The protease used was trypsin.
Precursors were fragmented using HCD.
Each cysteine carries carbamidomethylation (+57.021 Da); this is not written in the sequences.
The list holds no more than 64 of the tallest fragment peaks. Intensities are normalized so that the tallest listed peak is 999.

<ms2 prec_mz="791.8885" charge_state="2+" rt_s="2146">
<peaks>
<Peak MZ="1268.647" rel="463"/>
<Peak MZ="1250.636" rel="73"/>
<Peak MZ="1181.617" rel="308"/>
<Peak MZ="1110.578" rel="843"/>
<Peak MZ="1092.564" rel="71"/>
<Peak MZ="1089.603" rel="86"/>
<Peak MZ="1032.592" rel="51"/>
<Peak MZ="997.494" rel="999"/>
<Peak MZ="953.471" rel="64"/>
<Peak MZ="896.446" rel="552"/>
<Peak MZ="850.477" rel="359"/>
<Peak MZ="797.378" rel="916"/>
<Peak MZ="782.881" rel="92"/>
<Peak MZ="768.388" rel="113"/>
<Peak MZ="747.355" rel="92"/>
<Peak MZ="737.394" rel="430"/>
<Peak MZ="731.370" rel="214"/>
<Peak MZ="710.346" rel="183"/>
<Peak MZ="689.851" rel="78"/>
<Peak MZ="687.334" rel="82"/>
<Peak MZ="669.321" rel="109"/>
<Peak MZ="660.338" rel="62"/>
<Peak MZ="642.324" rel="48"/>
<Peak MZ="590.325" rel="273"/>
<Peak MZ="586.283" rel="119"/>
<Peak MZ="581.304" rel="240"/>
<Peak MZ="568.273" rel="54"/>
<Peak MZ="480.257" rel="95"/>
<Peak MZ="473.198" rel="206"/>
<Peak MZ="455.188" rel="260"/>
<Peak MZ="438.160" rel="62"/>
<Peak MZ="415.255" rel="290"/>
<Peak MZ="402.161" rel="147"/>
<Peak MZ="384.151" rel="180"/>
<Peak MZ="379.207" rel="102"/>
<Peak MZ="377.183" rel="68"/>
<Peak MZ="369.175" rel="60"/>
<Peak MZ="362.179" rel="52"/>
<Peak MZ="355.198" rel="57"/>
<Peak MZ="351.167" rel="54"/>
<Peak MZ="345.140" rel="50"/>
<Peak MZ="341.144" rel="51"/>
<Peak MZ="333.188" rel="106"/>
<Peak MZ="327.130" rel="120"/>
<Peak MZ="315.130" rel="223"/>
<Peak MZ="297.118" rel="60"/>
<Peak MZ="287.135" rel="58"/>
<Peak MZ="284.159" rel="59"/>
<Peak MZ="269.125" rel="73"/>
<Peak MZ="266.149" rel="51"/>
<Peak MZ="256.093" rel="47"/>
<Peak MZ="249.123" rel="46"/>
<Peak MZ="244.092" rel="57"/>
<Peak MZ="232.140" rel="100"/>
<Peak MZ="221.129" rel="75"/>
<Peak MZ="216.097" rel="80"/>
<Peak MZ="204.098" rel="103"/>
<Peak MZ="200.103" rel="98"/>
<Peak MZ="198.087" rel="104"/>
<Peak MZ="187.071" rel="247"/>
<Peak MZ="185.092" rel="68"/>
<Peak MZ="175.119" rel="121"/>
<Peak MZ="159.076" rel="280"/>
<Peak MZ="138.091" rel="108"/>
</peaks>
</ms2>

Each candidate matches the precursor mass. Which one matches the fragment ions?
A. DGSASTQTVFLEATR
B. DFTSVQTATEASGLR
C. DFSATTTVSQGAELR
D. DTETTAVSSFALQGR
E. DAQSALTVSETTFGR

Answer: E
Per candidate, the matched b and y ions number 1 for A, 1 for B, 1 for C, 2 for D and 18 for E.

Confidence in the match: 0.99
Fragment annotation: 159.08 [a2], 175.12 [y1], 187.07 [b2], 198.09 [QS-H2O internal], 200.10 [AQ internal], 216.10 [QS internal], 221.13 [TF-CO internal], 232.14 [y2], 249.12 [TF internal], 287.14 [a3], 297.12 [b3-H2O], 315.13 [b3], 362.18 [y3-NH3], 379.21 [y3], 384.15 [b4-H2O], 402.16 [b4], 455.19 [b5-H2O], 473.20 [b5], 480.26 [y4], 568.27 [b6-H2O], 581.30 [y5], 586.28 [b6], 669.32 [b7-H2O], 687.33 [b7], 689.85 [y13-H2O 2+], 710.35 [y6], 768.39 [b8-H2O], 782.88 [prec-H2O 2+], 797.38 [y7], 896.45 [y8], 997.49 [y9], 1092.56 [y10-H2O], 1110.58 [y10], 1181.62 [y11], 1250.64 [y12-H2O], 1268.65 [y12]